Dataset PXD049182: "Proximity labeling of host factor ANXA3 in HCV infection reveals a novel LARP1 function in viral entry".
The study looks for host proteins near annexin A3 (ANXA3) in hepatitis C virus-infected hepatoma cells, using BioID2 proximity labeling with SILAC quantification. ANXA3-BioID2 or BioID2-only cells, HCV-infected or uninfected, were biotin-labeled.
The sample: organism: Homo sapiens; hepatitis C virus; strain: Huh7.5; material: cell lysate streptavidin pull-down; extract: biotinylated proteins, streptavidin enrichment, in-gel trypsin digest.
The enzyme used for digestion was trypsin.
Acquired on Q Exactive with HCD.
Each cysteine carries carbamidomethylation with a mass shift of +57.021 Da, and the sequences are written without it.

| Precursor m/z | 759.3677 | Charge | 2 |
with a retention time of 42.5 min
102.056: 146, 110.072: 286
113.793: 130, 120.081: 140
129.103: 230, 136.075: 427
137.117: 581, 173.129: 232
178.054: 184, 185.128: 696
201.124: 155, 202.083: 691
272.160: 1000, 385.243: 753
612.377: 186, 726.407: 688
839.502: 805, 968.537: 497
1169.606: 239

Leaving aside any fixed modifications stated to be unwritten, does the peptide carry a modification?
Yes (oxidation on M4 and a heavy SILAC label on R14).

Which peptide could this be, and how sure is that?
SGGM(ox)SNELNNIISR(+10) (confidence 0.99)

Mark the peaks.
  102.056 immonium E
  173.129 internal IS-CO
  185.128 y1
  201.124 internal IS
  202.083 b3
  272.160 y2
  385.243 y3
  612.377 y5
  726.407 y6
  839.502 y7
  968.537 y8
  1169.606 y10

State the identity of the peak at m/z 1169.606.
The peak at m/z 1169.606 is y10: the last 10 residues (SNELNNIISR), charge 1+.

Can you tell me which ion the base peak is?
The m/z 272.160 peak is y2, meaning the last 2 residues (SR), charge 1+.